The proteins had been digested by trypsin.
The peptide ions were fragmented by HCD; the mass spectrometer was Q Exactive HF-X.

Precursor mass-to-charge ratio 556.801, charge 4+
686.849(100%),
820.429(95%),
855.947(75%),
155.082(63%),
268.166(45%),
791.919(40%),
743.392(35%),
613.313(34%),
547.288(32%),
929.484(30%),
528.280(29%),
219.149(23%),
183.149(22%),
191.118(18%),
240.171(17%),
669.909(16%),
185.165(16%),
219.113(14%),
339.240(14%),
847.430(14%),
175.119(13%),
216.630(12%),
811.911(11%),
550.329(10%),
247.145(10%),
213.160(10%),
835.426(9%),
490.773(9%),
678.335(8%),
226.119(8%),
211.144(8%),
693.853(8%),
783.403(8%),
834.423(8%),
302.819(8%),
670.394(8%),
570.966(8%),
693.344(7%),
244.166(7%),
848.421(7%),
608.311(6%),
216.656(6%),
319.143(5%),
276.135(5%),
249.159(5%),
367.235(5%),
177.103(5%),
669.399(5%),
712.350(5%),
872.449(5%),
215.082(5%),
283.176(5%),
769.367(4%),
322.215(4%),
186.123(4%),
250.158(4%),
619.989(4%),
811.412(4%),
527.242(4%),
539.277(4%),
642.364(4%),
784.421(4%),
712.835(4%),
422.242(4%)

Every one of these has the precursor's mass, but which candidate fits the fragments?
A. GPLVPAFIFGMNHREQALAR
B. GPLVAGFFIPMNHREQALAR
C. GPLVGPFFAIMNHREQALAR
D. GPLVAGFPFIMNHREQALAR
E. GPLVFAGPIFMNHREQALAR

GPLVFAGPIFMNHREQALAR, candidate E.

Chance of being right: 0.99
What each peak is:
155.082 b2
175.119 y1
183.149 internal PL-CO
185.165 internal LV-CO
191.118 internal FA-CO
211.144 internal PL
213.160 internal LV
219.113 internal FA
219.149 internal VF-CO
226.119 internal AGP
240.171 a3
247.145 internal VF
250.158 b3-H2O
268.166 b3
276.135 internal FAG
339.240 a4
367.235 b4
422.242 y7²⁺
490.773 y8²⁺
528.280 y13³⁺
539.277 y9-NH3²⁺
547.288 y14³⁺
570.966 y15³⁺
613.313 y10²⁺
619.989 y16³⁺
642.364 b7
678.335 y11-NH3²⁺
686.849 y11²⁺
743.392 y12²⁺
783.403 y13-NH3²⁺
791.919 y13²⁺
811.911 y14-NH3²⁺
820.429 y14²⁺
847.430 y15-NH3²⁺
855.947 y15²⁺
929.484 y16²⁺